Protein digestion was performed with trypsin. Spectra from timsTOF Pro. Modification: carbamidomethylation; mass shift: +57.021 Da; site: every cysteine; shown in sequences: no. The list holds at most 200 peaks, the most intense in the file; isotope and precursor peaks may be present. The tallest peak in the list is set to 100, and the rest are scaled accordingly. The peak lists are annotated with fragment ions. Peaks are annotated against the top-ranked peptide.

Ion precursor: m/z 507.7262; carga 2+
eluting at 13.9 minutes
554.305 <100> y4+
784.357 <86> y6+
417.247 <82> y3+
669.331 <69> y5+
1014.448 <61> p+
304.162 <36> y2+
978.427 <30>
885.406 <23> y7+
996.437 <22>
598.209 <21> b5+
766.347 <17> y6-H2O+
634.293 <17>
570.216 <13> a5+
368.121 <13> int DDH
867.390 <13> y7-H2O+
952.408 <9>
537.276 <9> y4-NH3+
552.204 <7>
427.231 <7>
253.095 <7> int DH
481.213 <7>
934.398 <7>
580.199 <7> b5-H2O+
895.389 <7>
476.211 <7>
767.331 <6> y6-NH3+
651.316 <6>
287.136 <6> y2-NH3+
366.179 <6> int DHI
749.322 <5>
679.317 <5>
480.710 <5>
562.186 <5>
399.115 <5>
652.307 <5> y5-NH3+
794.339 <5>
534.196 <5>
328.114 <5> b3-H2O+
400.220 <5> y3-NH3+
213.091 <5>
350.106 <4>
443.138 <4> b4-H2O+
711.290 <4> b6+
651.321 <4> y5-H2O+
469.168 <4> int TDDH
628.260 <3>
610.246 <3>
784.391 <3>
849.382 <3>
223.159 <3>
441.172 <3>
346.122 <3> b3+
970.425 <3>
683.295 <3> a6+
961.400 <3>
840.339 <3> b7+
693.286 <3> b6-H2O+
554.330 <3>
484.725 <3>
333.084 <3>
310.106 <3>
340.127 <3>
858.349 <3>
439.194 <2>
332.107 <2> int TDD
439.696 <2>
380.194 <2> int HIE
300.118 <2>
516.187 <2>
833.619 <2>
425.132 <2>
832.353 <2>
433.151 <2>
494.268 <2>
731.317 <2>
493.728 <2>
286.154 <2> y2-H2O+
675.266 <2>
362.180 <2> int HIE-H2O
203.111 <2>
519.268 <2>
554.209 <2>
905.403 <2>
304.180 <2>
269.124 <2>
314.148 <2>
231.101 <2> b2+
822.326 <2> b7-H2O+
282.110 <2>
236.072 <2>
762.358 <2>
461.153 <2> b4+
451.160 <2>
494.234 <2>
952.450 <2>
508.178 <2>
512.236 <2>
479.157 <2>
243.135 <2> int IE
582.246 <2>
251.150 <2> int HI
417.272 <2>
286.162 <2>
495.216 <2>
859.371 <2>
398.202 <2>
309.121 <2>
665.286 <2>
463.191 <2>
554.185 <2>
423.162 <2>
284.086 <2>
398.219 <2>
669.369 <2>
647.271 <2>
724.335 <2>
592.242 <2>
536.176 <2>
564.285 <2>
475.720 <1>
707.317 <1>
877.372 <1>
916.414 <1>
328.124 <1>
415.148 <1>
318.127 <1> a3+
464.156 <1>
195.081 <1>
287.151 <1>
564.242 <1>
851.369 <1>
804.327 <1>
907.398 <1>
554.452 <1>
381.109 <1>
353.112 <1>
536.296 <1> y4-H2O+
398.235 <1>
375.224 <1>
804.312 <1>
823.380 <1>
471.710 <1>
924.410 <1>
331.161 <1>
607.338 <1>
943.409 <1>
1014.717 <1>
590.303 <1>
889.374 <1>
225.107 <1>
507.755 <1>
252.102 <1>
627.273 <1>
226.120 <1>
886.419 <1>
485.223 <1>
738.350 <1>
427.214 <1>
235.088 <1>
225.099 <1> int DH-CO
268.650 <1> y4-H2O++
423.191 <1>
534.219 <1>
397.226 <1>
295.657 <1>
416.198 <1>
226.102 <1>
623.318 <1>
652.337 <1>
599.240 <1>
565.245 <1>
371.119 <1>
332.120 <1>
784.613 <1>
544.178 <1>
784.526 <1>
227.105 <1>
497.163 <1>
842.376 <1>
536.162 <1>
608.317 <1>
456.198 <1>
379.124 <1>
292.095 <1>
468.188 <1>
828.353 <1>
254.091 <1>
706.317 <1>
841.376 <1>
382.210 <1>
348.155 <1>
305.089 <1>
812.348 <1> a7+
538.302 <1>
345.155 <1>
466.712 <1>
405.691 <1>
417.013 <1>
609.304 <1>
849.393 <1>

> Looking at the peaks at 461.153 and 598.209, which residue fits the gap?
The gap amounts to 137.056; the matching residue is histidine (H) at residue mass 137.059.

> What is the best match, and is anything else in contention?
1. (fo)-TTDDHIER (90%)

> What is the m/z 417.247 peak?
The ion y3+ gives the peak at m/z 417.247; it corresponds to the last 3 residues (IER), charge 1+.

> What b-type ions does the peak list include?
b2, b3, b4, b5, b6 and b7.

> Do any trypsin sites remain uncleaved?
None present.